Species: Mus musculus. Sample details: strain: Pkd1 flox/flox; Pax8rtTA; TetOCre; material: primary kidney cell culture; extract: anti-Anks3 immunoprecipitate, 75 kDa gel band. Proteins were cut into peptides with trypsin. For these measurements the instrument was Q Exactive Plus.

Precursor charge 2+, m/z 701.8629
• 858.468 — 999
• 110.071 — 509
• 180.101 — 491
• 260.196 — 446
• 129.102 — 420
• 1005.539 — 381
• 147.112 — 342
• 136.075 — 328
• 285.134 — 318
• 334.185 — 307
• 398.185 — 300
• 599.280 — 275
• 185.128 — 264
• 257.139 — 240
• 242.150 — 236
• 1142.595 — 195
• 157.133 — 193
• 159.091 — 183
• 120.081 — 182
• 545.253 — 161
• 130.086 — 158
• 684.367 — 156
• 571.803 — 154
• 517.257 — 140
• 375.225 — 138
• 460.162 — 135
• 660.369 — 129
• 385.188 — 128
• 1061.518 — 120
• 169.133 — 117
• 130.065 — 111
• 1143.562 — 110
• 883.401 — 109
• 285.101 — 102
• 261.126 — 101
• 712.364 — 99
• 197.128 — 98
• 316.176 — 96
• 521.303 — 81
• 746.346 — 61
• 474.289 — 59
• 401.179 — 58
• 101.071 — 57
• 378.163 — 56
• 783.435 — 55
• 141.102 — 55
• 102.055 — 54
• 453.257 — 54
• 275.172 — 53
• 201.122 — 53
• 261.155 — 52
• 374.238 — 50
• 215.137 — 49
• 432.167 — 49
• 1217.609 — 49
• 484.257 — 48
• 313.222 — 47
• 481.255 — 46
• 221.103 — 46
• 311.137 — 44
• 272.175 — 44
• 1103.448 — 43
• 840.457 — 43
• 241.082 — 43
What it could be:
* IM[+15.9949]HFPTWVDLK: firm
Monoisotopic mass: 1401.7115 Da | Error: -0.2 ppm | Share of listed intensity explained: 66% | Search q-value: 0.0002 | Source protein: ATP-dependent RNA helicase DDX1 (Ddx1, Q91VR5) | Location: 422-432 | Organism: Mus musculus | Neutral mass: 1401.711 Da
Interpreted peaks: y7 at 858.468; immonium H at 110.071; y2 at 260.196; y1-18 at 129.102; y8 at 1005.539; y1 at 147.112; int HF at 285.134; b3-64 at 334.185; b3 at 398.185; int PTWVD at 599.280; int HF-28 at 257.139; y9 at 1142.595; immonium W at 159.091; immonium F at 120.081; b4 at 545.253; y1-17 at 130.086; y9(2+) at 571.803; a4 at 517.257; y3 at 375.225; y5 at 660.369; int PTW at 385.188; int M[+15.9949]H at 285.101; b2 at 261.126; int PTWVDL at 712.364; b2-64 at 197.128; y4 at 474.289; int WVD at 401.179; int M[+15.9949]HF at 432.167; int PTWV at 484.257; b4-64 at 481.255; y7-18 at 840.457